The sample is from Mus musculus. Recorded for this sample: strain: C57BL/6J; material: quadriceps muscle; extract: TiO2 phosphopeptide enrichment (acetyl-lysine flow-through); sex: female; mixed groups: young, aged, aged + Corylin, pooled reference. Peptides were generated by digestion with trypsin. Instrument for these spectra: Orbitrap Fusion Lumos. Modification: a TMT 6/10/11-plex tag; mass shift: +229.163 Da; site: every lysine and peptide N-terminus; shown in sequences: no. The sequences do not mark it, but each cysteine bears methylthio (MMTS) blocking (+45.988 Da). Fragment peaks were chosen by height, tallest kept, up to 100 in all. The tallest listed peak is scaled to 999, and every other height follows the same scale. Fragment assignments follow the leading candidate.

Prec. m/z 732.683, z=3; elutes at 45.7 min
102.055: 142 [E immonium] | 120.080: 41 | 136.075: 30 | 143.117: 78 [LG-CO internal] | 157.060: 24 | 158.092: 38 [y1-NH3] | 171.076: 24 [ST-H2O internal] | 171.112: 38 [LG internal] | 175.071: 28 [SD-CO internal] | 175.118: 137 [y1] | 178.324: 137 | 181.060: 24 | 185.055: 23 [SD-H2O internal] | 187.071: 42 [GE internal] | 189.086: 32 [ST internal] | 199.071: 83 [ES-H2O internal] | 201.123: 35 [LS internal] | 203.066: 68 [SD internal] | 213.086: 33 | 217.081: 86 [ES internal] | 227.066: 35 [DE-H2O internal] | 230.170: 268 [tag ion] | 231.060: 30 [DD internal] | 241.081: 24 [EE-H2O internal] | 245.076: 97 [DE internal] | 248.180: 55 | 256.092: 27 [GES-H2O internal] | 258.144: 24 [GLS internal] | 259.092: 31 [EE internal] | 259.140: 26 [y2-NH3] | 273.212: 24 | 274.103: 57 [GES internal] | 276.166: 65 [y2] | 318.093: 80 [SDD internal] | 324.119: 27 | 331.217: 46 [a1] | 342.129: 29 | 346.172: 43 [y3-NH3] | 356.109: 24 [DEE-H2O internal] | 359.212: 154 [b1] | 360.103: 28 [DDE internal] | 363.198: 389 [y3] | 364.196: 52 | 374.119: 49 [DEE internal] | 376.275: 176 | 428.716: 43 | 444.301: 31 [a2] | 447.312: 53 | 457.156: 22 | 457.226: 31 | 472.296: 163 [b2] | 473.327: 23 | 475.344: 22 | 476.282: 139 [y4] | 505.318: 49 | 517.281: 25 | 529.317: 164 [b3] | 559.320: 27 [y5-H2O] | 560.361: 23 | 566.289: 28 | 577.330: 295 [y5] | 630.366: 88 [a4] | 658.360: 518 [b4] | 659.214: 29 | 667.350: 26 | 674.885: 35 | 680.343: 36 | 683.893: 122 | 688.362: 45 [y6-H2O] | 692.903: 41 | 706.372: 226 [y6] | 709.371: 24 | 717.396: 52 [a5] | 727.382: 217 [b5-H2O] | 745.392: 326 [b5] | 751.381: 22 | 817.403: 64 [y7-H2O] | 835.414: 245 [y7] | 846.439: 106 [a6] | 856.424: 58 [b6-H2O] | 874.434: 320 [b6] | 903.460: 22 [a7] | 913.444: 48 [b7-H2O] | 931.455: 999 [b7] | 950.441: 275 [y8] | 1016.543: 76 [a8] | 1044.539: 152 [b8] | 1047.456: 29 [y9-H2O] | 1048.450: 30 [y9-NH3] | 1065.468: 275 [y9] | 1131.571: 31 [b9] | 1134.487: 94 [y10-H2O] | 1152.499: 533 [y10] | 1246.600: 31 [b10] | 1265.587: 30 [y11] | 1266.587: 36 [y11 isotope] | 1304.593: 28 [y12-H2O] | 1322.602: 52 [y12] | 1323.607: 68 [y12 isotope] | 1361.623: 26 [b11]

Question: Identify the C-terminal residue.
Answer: Arginine, i.e. R.

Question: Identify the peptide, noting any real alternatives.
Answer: {"ELGESEGLSDDEETISTR": "confident"}

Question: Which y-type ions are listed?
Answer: y1, y2, y3, y4, y5, y6, y7, y8, y9, y10, y11 and y12.

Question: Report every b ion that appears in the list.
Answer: b1, b2, b3, b4, b5, b6, b7, b8, b9, b10 and b11.

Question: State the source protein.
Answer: Isoform Mu7 of Ankyrin-1 (Ank1, Q02357-7), residues 47 to 64.